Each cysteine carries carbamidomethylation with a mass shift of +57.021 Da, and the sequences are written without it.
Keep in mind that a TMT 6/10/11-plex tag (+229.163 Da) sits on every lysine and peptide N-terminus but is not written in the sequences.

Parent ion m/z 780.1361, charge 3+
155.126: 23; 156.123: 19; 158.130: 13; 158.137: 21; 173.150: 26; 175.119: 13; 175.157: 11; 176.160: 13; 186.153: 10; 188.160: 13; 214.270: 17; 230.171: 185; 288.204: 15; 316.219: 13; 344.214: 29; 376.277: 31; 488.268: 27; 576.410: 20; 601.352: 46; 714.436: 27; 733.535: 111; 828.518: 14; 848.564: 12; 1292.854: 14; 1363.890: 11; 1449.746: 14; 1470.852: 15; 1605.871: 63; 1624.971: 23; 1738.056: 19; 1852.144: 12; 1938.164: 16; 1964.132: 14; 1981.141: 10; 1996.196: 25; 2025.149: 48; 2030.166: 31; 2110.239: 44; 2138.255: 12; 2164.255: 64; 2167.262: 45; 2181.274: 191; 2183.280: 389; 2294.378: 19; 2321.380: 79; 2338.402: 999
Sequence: NGSLICTASKDKK
Assignment confidence: very high, 99%
Modifications: only the fixed ones; Calculated monoisotopic mass: 2337.3861 Da; Error: +0.1 ppm; Bond coverage: 10 of 12; From protein: Coronin-1C (CORO1C, Q9ULV4); Species: Homo sapiens; Observed mass: 2337.386 Da
Fragment assignments: 230.171 -> cleaved tag | 316.219 -> a1 | 344.214 -> b1 | 376.277 -> y1 | 488.268 -> b3 | 601.352 -> b4 | 714.436 -> b5 | 733.535 -> y2 | 848.564 -> y3 | 1292.854 -> y5 | 1363.890 -> y6 | 1605.871 -> b11 | 1624.971 -> y8 | 1738.056 -> y9 | 1938.164 -> y11 | 2338.402 -> precursor

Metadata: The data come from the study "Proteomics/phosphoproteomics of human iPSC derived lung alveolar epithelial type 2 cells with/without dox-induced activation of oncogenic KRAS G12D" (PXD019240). The sample was sourced from Homo sapiens. Conditions of this sample: strain: iPSC line with NKX2-1 GFP and SFTPC tdTomato reporters; material: iPSC-derived alveolar epithelial type 2 cells; genotype: doxycycline-inducible KRAS G12D in AAVS1; extract: whole proteome; tmt mix: doxycycline vs vehicle. Enzyme: trypsin. MS/MS acquired on Q Exactive HF-X. Processing: isotope clusters collapsed and converted to charge 1; other peaks left as measured.